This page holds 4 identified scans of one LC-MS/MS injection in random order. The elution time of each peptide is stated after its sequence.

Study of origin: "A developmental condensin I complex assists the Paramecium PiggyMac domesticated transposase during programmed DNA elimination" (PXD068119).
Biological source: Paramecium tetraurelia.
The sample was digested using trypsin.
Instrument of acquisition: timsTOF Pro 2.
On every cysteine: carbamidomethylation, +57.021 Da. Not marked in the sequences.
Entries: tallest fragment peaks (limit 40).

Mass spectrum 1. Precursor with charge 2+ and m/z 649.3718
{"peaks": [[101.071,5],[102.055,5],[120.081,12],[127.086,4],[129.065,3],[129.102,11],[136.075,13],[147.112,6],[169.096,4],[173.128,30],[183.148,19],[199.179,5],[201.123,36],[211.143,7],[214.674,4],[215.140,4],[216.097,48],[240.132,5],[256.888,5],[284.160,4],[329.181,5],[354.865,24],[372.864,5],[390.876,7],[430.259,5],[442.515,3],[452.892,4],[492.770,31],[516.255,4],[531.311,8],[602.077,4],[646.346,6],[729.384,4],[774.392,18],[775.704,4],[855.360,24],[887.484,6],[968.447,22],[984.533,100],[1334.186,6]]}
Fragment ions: y1 +K 147.112, y4 +PSV 430.259, y5 +T 531.311, y6 +D 646.346, y7 +Q 774.392, y8 +L 887.484, y9 +P 984.533, y9²⁺ 492.770, b2 +SI 201.123, y1-H2O 129.102, a2 173.128, internal IP-CO 183.148, internal IP 211.143, internal PSV 284.160, imm(Q) 101.071
Leading candidate: SIIPLQDTPSVK [very strong]
Retention time: 53.3 min

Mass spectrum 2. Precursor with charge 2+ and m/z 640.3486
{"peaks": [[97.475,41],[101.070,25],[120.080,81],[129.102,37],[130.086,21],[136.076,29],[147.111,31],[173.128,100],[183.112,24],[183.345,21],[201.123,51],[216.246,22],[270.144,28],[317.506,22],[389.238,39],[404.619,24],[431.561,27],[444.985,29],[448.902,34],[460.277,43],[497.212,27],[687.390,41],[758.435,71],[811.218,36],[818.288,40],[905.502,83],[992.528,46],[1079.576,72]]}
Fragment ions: y1 +K 147.111, y3 +LE 389.238, y4 +A 460.277, y6 +NI 687.390, y7 +A 758.435, y8 +F 905.502, y9 +S 992.528, y10 +S 1079.576, b2 +LS 201.123, y1-H2O 129.102, y1-NH3 130.086, b2-H2O 183.112, b3-H2O 270.144, a2 173.128, imm(F) 120.080
Leading candidate: LSSSFANIALEK [very strong]
Retention time: 53.4 min

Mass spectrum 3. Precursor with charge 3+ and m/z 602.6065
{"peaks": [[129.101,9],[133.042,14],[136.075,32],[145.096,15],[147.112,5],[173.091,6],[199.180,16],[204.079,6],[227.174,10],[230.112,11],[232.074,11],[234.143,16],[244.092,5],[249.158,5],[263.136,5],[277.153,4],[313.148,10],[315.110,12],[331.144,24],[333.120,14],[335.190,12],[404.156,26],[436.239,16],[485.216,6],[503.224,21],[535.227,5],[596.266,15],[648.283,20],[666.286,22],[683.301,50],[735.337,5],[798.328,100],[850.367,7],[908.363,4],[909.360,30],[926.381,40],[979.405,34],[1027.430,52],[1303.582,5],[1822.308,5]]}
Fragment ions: y1 +K 147.112, y2 +S 234.143, y3 +T 335.190, y4 +T 436.239, y5 +C 596.266, y6 +S 683.301, y7 +D 798.328, y8 +Q 926.381, y9 +T 1027.430, y11 +YL 1303.582, b2 +AT 173.091, b3 +C 333.120, b4 +A 404.156, b5 +V 503.224, b6 +Y 666.286, y1-H2O 129.101, y8-H2O 908.363, y8-NH3 909.360, b3-H2O 315.110, b5-H2O 485.216, a2 145.096, internal CA-CO 204.079, internal TQ 230.112, internal CA 232.074, internal QD 244.092, internal YL-CO 249.158, internal VY 263.136, internal YL 277.153, internal CAV 331.144, imm(C(cam)) 133.042, imm(Y) 136.075
Leading candidate: ATCAVYLTQDSCTTSK [very strong]
Retention time: 33.4 min

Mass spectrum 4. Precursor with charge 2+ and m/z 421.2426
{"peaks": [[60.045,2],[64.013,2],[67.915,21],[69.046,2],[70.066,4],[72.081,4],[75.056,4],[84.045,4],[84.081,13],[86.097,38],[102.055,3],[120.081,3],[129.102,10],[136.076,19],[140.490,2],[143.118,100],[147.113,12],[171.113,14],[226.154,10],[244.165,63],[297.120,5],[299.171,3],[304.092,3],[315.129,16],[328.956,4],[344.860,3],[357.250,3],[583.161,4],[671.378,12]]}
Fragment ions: y1 +K 147.113, y2 +P 244.165, y3 +I 357.250, y6 +ENA 671.378, b2 +GI 171.113, y1-H2O 129.102, y2-H2O 226.154, a2 143.118, internal ENA-H2O 297.120, internal NAI 299.171, internal ENA 315.129, imm(P) 70.066, imm(E-H2O) 84.045, imm(K-NH3) 84.081, imm(L/I) 86.097, imm(E) 102.055
Leading candidate: GIENAIPK [strong]
Retention time: 30.3 min